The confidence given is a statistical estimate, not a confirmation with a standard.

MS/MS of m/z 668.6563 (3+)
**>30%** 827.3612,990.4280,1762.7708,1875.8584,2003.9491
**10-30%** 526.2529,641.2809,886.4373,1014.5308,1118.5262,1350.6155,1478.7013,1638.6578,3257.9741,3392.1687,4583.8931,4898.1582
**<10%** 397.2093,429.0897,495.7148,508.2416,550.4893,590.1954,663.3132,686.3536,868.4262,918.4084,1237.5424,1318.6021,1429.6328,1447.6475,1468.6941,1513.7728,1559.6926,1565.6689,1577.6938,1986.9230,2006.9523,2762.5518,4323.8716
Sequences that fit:
* KLWEEAEKYWDEYSK, probability 0.99
Modified residues: none | Elemental formula: C94H130N20O29 | Intensity explained: 76% | Bond coverage: 10 of 14 | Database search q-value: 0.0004 | Protein match: Uncharacterized protein (CD630_15810, Q186D6) | Position in protein: 95-109 | Protein's organism: Clostridioides difficile | Measured neutral mass: 2002.947 Da
Explained peaks: 397.21: y3, 495.71: y7 2+, 508.24: y4-H2O, 526.25: y4, 641.28: y5, 686.35: b5, 827.36: y6, 868.43: b7-H2O, 886.44: b7, 990.43: y7, 1014.53: b8, 1118.53: y8, 1318.60: y10, 1429.63: y11-H2O, 1447.65: y11, 1478.70: b11, 1762.77: y13, 1875.86: y14, 2003.95: precursor

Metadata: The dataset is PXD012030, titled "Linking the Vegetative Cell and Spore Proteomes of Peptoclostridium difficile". Source species: Clostridioides difficile 630. The study compares the proteomes of Peptoclostridium difficile vegetative cells and spores. 15N-labelled vegetative cells are mixed with unlabelled spores for relative quantification of proteins shared or specific to each cell form. The sample: strain: 630; method: 15N metabolic labelling; ZIC-HILIC fractionation; nanoLC FT-ICR MS/MS. The enzyme used for digestion was trypsin.